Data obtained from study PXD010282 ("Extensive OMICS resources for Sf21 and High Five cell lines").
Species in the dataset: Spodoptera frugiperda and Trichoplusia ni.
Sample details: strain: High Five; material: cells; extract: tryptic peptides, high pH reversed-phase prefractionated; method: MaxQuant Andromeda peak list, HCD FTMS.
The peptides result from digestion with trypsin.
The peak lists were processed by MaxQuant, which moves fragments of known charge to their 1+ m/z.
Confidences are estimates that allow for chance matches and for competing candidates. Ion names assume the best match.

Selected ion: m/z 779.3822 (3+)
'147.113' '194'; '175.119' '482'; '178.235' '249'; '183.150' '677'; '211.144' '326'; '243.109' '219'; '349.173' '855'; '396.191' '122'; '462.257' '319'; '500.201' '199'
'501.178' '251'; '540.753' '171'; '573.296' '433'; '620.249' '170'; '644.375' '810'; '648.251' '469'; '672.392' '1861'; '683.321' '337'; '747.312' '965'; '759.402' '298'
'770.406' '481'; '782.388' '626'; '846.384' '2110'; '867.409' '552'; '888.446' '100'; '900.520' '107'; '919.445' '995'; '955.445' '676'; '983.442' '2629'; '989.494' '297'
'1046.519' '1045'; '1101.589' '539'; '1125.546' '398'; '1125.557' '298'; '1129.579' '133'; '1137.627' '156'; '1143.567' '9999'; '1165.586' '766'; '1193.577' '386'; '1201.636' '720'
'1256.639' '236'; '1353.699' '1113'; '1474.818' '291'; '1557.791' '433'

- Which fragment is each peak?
  - y1 +R, 175.119
- y5, 644.375
- y6 +D, 759.402
- y7 +E, 888.446
- y8 +T, 989.494
- y9 +G, 1046.519
- y10 +P, 1143.567
- y12 +PL, 1353.699
- b4, 501.178
- b5 +F, 648.251
- b6 +V, 747.312
- b7 +V, 846.384
- b8 +H, 983.442
- b9 2+ +P, 540.753
- b10 +L, 1193.577
- y10-H2O, 1125.557
- b6-CH4SO, 683.321
- b7-CH4SO, 782.388
- b8-CH4SO, 919.445
- b10-CH4SO, 1129.579
- a5, 620.249
- a8, 955.445
- a10, 1165.586
- internal PL-CO, 183.150
- internal PL, 211.144
- internal PGTED, 500.201

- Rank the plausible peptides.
  [Acetyl]-SSM[Oxidation]HFVVHPLPGTEDQLIDR
Match probability: 99%

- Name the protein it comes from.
  HECT-type E3 ubiquitin transferase (LOC118262707, A0A9R0CUZ7, Spodoptera frugiperda), residues 2 to 21 (shared; other genes: 2).

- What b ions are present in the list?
  b4, b5, b6, b7, b8, b9 and b10.

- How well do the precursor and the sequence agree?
  Using the theoretical m/z of 779.3828, one obtains an error of -0.8 ppm.

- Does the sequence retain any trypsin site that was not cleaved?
  None were missed.